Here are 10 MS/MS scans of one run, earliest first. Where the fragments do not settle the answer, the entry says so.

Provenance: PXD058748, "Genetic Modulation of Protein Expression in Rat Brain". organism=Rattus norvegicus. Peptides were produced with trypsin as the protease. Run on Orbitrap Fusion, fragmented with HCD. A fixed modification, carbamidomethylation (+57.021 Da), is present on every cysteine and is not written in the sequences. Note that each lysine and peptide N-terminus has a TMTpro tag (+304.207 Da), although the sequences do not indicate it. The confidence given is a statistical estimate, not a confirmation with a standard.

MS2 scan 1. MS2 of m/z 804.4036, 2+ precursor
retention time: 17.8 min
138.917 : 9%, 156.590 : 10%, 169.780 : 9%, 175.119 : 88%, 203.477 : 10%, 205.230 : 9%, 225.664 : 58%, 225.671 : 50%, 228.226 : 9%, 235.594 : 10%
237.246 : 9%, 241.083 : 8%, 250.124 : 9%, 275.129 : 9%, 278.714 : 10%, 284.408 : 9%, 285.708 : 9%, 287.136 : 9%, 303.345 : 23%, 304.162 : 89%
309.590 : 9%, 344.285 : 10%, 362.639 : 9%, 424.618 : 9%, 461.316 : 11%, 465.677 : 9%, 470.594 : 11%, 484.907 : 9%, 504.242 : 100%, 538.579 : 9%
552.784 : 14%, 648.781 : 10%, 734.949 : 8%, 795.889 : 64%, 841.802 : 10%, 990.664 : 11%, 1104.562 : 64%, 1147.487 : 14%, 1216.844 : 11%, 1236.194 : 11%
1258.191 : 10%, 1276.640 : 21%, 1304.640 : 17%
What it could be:
1. RAQEEADAEER (prob. 0.90)
Mass error: +3.4 ppm | Species: Rattus norvegicus
Annotation: 504.242 -> y4, 304.162 -> y2, 175.119 -> y1, 1104.562 -> b7, 795.889 -> prec-17^2, 1276.640 -> a9, 1304.640 -> b9, 1147.487 -> y10, 552.784 -> b7^2, 461.316 -> b1, 287.136 -> y2-17

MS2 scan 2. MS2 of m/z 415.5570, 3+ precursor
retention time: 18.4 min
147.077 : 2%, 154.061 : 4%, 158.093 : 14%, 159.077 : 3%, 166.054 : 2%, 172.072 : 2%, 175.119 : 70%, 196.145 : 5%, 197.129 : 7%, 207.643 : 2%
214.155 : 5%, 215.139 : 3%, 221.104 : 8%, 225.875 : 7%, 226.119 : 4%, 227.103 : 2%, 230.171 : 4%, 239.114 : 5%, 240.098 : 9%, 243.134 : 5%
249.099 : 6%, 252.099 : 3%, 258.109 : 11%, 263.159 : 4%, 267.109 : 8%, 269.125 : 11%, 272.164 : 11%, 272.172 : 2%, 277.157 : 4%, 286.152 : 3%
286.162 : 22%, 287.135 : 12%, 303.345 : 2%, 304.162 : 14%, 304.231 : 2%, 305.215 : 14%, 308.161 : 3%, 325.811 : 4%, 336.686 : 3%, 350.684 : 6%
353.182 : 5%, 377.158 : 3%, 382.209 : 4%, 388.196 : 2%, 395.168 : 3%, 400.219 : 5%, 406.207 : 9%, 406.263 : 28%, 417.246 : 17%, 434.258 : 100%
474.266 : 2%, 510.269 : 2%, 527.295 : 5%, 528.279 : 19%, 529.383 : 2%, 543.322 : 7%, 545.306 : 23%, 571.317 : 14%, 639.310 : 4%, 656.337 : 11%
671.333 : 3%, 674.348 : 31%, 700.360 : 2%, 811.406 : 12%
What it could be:
1. EHEQIER (prob. 0.99)
Mass error: +0.8 ppm
Annotation: 434.258 -> b1, 175.119 -> y1, 674.348 -> y5, 406.263 -> a1, 545.306 -> y4, 286.162 -> b2^2, 528.279 -> y4-17, 417.246 -> y3, 571.317 -> b2, 304.162 -> y2, 158.093 -> y1-17, 305.215 -> tag ion, 811.406 -> y6, 287.135 -> y2-17, 258.109 -> int. EQ, 656.337 -> y5-18, 406.207 -> y6^2, 240.098 -> int. EQ-18, 267.109 -> int. HE, 543.322 -> a2, 249.099 -> int. HE-18, 350.684 -> b3^2, 527.295 -> y4-18, 243.134 -> int. IE, 239.114 -> int. HE-28, 400.219 -> y3-17, 277.157 -> b2-18^2, 286.152 -> y2-18, 395.168 -> int. HEQ, 215.139 -> int. IE-28, 377.158 -> int. HEQ-18, 700.360 -> b3

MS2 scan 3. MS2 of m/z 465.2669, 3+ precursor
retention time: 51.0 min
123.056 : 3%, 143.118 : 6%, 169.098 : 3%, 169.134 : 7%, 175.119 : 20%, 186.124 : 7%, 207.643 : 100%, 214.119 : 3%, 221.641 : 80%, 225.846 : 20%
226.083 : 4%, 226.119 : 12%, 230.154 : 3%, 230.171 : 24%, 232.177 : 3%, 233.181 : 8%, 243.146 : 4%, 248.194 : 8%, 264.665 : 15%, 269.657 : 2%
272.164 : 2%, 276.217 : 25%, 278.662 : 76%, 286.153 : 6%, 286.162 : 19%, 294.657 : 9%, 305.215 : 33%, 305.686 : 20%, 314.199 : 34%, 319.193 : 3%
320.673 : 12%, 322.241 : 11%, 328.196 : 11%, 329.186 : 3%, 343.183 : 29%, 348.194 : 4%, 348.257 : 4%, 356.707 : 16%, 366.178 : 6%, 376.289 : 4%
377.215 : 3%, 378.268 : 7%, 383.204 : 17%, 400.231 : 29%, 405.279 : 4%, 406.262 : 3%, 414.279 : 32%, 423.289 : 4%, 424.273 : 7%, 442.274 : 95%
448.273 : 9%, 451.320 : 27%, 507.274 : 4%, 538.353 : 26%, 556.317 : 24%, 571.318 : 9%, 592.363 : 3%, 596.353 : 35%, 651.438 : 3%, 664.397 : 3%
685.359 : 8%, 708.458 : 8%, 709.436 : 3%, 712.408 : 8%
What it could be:
1. HGPLDPVAQR (prob. 0.45)
Annotation: 442.274 -> b1, 221.641 -> b1^2, 596.353 -> b3, 305.215 -> tag ion, 414.279 -> a1, 343.183 -> y6^2, 175.119 -> y1, 685.359 -> y6, 286.153 -> y2-17, 709.436 -> b4

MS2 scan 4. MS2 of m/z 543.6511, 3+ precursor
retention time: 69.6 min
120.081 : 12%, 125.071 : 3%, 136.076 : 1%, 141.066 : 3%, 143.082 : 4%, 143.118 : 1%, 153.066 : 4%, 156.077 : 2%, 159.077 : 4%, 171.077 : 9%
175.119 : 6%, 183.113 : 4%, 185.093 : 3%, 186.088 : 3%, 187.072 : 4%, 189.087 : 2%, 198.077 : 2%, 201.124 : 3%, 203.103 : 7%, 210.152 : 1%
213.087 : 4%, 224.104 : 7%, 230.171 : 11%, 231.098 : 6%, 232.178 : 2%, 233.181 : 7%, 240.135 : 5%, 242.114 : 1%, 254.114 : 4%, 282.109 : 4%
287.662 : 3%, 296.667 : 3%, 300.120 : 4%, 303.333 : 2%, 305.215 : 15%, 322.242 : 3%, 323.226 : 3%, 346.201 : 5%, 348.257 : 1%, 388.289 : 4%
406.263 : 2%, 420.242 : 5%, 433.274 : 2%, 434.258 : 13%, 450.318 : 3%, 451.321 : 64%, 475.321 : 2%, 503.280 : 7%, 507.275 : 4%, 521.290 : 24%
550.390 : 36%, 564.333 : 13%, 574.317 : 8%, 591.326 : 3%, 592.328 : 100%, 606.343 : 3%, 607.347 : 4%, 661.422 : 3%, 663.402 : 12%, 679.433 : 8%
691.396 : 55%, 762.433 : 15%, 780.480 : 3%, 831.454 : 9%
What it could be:
1. ESAVASTEVK (prob. 0.99)
Mass error: +2.3 ppm | Species: Rattus norvegicus
Annotation: 592.328 -> b3, 451.321 -> y1, 691.396 -> b4, 550.390 -> y2, 521.290 -> b2, 762.433 -> b5, 305.215 -> tag ion, 434.258 -> b1, 564.333 -> a3, 663.402 -> a4, 831.454 -> b6-18, 171.077 -> int. ST-18, 574.317 -> b3-18, 679.433 -> y3, 503.280 -> b2-18, 203.103 -> int. TE-28, 231.098 -> int. TE, 213.087 -> int. TE-18, 159.077 -> int. SA, 661.422 -> y3-18, 780.480 -> y4, 141.066 -> int. SA-18, 406.263 -> a1, 189.087 -> int. ST

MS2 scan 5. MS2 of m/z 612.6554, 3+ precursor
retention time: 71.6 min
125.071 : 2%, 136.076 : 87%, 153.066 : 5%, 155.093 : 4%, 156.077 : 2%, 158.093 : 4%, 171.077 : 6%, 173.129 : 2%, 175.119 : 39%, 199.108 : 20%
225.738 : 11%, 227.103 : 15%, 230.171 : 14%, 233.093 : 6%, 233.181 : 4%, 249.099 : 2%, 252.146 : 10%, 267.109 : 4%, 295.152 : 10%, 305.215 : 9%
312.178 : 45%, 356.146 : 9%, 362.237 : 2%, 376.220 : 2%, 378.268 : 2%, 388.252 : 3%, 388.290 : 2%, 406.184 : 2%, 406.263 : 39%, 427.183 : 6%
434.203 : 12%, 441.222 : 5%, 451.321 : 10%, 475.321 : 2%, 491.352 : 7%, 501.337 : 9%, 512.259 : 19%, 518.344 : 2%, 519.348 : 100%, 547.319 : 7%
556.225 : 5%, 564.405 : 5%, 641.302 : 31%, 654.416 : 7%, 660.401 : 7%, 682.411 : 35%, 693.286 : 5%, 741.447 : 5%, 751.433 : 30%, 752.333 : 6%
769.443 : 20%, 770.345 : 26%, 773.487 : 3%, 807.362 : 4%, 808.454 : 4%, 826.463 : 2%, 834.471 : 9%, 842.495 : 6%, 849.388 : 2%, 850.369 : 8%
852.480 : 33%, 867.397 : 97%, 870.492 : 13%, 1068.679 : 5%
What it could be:
1. TLYSTVPEEAEHR (prob. 0.99)
Mass error: +3.1 ppm | Species: Rattus norvegicus
Annotation: 519.348 -> b2, 867.397 -> y7, 136.076 -> immonium Y, 312.178 -> y2, 175.119 -> y1, 406.263 -> b1, 682.411 -> b3, 852.480 -> b5-18, 641.302 -> y5, 751.433 -> b4-18, 770.345 -> y6, 199.108 -> int. PE-28, 769.443 -> b4, 512.259 -> y4, 227.103 -> int. PE, 870.492 -> b5, 434.203 -> y7^2, 295.152 -> y2-17, 501.337 -> b2-18, 305.215 -> tag ion, 356.146 -> int. PEE, 850.369 -> y7-17, 654.416 -> a3, 491.352 -> a2, 842.495 -> a5, 427.183 -> int. PEEA, 752.333 -> y6-18, 693.286 -> int. PEEAEH, 441.222 -> y3, 741.447 -> a4, 556.225 -> int. PEEAE, 158.093 -> y1-17, 267.109 -> int. EH, 849.388 -> y7-18, 249.099 -> int. EH-18, 378.268 -> a1

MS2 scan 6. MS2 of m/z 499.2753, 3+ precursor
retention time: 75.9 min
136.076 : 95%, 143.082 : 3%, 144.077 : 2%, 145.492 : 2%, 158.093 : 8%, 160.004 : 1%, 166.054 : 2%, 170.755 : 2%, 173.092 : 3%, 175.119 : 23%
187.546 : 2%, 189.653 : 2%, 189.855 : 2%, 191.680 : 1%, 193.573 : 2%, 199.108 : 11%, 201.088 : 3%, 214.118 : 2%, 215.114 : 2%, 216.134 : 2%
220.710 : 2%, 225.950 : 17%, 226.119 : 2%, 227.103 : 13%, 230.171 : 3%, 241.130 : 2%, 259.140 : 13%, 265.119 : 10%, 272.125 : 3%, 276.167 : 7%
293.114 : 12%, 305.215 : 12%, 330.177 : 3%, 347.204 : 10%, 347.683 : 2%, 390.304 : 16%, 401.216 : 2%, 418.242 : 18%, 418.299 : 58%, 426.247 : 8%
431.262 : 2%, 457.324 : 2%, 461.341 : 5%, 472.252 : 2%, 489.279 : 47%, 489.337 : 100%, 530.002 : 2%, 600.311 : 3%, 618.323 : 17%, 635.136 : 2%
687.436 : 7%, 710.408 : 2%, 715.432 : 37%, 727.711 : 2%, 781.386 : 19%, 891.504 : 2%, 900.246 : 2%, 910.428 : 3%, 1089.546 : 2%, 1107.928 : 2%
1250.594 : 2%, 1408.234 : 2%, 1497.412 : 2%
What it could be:
1. LAPEYEAAATR (prob. 0.99)
Mass error: +2.5 ppm | Species: Rattus norvegicus
Annotation: 489.337 -> b2, 136.076 -> immonium Y, 418.299 -> b1, 489.279 -> y5, 715.432 -> b4, 175.119 -> y1, 781.386 -> y7, 418.242 -> y4, 618.323 -> y6, 390.304 -> a1, 227.103 -> int. PE, 259.140 -> y2-17, 305.215 -> tag ion, 293.114 -> int. EY, 199.108 -> int. PE-28, 265.119 -> int. EY-28, 347.204 -> y3, 158.093 -> y1-17, 687.436 -> a4, 276.167 -> y2, 461.341 -> a2, 143.082 -> int. AA, 173.092 -> int. AT, 201.088 -> int. EA, 600.311 -> y6-18, 330.177 -> y3-17, 910.428 -> y8, 272.125 -> int. EAA, 472.252 -> y5-17, 401.216 -> y4-17, 214.118 -> int. AAA

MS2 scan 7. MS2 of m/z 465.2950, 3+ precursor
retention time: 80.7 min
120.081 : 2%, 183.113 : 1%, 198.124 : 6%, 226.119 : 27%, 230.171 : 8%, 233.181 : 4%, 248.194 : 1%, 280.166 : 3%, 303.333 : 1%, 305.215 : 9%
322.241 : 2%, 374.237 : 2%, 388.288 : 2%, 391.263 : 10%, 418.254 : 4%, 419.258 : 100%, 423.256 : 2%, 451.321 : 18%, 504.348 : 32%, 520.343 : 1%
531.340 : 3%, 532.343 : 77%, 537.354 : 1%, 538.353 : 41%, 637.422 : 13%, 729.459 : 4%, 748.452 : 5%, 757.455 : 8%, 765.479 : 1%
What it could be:
1. NIPQVSK (prob. 0.99)
Mass error: +3.3 ppm
Annotation: 419.258 -> b1, 532.343 -> b2, 538.353 -> y2, 504.348 -> a2, 226.119 -> int. PQ, 451.321 -> y1, 637.422 -> y3, 391.263 -> a1, 305.215 -> tag ion, 757.455 -> b4, 198.124 -> int. PQ-28, 748.452 -> y4-17, 729.459 -> a4, 374.237 -> y4-18^2, 423.256 -> y5-17^2, 520.343 -> y2-18, 765.479 -> y4

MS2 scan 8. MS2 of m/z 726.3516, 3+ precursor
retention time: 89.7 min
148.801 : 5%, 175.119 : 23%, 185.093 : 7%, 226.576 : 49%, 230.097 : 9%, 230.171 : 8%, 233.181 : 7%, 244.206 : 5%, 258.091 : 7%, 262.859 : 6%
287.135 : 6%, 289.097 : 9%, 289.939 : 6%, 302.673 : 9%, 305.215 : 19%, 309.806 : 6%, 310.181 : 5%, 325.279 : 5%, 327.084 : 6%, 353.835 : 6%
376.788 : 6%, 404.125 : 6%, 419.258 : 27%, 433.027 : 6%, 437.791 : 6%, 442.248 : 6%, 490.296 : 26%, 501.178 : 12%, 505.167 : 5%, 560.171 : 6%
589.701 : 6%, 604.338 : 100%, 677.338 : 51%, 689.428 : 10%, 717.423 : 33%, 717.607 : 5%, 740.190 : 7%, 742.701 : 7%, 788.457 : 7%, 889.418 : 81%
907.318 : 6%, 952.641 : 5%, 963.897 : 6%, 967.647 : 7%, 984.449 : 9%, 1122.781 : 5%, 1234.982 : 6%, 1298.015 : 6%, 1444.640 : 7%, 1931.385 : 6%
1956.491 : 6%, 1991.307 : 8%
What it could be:
1. NANLAPCGADPDASWGTR (prob. 0.90)
Mass error: +1.7 ppm | Species: Rattus norvegicus
Annotation: 604.338 -> b3, 889.418 -> y8, 677.338 -> y6, 717.423 -> b4, 419.258 -> b1, 490.296 -> b2, 175.119 -> y1, 305.215 -> tag ion, 501.178 -> int. PCGAD, 689.428 -> a4, 289.097 -> int. CGA, 230.097 -> int. PC-28, 258.091 -> int. PC, 788.457 -> b5, 404.125 -> int. CGAD

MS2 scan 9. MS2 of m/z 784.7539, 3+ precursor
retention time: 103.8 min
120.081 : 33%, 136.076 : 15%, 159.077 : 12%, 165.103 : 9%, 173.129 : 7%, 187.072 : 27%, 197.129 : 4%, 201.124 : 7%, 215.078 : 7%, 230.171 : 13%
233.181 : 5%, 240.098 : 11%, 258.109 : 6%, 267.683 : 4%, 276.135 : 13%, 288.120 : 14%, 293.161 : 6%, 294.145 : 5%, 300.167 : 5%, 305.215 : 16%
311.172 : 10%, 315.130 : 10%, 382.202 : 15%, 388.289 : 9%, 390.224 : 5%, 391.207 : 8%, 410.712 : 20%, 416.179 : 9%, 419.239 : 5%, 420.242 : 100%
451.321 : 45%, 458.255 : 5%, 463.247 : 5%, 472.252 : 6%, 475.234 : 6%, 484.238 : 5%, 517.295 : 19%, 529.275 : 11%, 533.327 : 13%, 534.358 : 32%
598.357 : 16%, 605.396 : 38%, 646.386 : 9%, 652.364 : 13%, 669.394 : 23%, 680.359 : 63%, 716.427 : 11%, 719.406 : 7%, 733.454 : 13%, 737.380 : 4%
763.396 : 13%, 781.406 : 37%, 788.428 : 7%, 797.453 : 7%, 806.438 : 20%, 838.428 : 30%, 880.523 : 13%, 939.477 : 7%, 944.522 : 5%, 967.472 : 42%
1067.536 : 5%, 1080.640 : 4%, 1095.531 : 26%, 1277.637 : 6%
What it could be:
1. DPYTGEQISLFQAM(+15.99)K (prob. 0.99)
Mass error: +3.0 ppm
Annotation: 420.242 -> b1, 680.359 -> b3, 451.321 -> y1, 967.472 -> b6, 605.396 -> y3-64, 781.406 -> b4, 120.081 -> immonium F, 534.358 -> y2-64, 838.428 -> b5, 187.072 -> int. GE, 1095.531 -> b7, 669.394 -> y3, 517.295 -> b2, 305.215 -> tag ion, 598.357 -> y2, 136.076 -> immonium Y, 288.120 -> int. TGE, 880.523 -> y5-64, 763.396 -> b4-18, 276.135 -> int. FQ, 652.364 -> a3, 733.454 -> y4-64, 159.077 -> int. TG, 240.098 -> int. EQ-18, 315.130 -> int. GEQ, 416.179 -> int. TGEQ, 939.477 -> a6, 201.124 -> int. IS, 797.453 -> y4, 173.129 -> int. IS-28, 258.109 -> int. EQ, 1277.637 -> b9-18, 944.522 -> y5, 1067.536 -> a7, 1080.640 -> y7-64

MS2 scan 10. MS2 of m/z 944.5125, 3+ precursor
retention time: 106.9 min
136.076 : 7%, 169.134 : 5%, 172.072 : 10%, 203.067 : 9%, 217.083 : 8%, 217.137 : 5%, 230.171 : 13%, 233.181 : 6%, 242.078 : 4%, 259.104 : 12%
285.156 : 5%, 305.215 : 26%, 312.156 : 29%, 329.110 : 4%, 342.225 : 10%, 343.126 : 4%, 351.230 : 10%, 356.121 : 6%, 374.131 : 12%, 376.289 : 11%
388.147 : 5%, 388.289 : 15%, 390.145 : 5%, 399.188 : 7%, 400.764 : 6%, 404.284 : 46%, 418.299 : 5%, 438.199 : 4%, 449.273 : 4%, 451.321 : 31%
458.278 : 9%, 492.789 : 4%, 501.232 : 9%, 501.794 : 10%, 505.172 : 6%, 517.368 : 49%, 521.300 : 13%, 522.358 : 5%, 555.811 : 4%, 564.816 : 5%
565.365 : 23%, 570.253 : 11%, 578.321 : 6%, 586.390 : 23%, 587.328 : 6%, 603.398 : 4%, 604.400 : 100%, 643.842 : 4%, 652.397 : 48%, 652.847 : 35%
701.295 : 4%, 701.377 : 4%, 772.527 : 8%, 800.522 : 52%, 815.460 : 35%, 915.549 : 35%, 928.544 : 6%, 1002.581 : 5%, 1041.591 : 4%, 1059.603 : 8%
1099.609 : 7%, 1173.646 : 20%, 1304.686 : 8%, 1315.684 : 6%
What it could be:
1. VLSPVDSGNMLVSEGNLYSNK (prob. 0.99)
Mass error: +4.4 ppm
Annotation: 604.400 -> b3, 800.522 -> b5, 517.368 -> b2, 652.397 -> y3, 404.284 -> b1, 915.549 -> b6, 815.460 -> y4, 451.321 -> y1, 312.156 -> int. PVD, 305.215 -> tag ion, 565.365 -> y2, 586.390 -> b3-18, 1173.646 -> b9, 259.104 -> int. SGN, 374.131 -> int. DSGN, 376.289 -> a1, 570.253 -> int. PVDSGN, 172.072 -> int. GN, 203.067 -> int. DS, 1059.603 -> b8, 217.083 -> int. SE, 1304.686 -> b10, 772.527 -> a5, 1099.609 -> y7, 399.188 -> int. SPVD, 136.076 -> immonium Y, 928.544 -> y5, 1315.684 -> y9, 285.156 -> int. GNL, 1002.581 -> b7, 388.147 -> int. SEGN, 390.145 -> int. SGNM, 1041.591 -> b8-18